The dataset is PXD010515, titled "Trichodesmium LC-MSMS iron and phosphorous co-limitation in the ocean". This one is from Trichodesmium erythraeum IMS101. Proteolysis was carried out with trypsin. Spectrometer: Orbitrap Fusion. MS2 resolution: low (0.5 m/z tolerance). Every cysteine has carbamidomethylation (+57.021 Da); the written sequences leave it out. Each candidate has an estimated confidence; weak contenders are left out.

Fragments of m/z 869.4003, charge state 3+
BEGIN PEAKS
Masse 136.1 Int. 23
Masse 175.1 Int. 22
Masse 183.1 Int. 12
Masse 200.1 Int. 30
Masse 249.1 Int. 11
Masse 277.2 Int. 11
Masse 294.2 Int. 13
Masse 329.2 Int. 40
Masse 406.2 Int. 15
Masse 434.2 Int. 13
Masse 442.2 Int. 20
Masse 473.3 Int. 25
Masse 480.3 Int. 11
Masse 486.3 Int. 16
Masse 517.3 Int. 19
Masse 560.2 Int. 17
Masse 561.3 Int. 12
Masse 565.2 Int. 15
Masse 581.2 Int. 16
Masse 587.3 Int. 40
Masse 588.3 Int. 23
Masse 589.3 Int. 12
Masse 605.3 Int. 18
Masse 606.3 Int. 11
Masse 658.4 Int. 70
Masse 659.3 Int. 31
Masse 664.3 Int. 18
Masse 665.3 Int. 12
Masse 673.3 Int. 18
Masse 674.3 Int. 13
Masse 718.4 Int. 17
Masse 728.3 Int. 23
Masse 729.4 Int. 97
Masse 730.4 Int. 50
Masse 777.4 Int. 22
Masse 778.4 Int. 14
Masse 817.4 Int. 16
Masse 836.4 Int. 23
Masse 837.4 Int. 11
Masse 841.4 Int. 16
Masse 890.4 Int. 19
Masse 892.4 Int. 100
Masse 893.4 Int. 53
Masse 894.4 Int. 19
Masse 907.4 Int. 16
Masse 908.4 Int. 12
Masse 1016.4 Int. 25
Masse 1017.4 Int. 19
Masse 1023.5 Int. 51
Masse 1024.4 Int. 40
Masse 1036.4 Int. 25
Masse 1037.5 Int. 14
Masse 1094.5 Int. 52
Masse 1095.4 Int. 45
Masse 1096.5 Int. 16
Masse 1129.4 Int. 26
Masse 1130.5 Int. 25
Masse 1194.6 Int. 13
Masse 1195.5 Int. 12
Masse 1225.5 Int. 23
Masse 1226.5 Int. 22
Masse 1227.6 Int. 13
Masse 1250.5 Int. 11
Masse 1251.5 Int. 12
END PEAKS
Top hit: AQEIYIVCSGEMMAMYAANNIAR
Chance of being right: 99%
Also possible: none in contention
Modified residues: only the fixed ones
Theoretical neutral mass: 2605.1797 Da
Intensity explained: 58%
Bonds covered: 16 of 22
Protein match: Nitrogenase iron protein (nifH, O34106)
Protein positions: 143-165
Taxon: Trichodesmium erythraeum
Observed mass: 2605.179 Da
Annotated peaks: 175.1 is y1, 473.3 is y4, 587.3 is y5, 658.4 is y6, 729.4 is y7, 892.4 is y8, 1023.5 is y9, 1094.5 is y10, 1225.5 is y11, 200.1 is b2, 329.2 is b3, 442.2 is b4, 605.3 is b5, 718.4 is b6, 817.4 is b7, 1250.5 is b11, 183.1 is b2-NH3, 136.1 is immonium Y, 659.3 is y6 isotope, 730.4 is y7 isotope, 893.4 is y8 isotope, 1024.4 is y9 isotope, 1095.4 is y10 isotope, 1226.5 is y11 isotope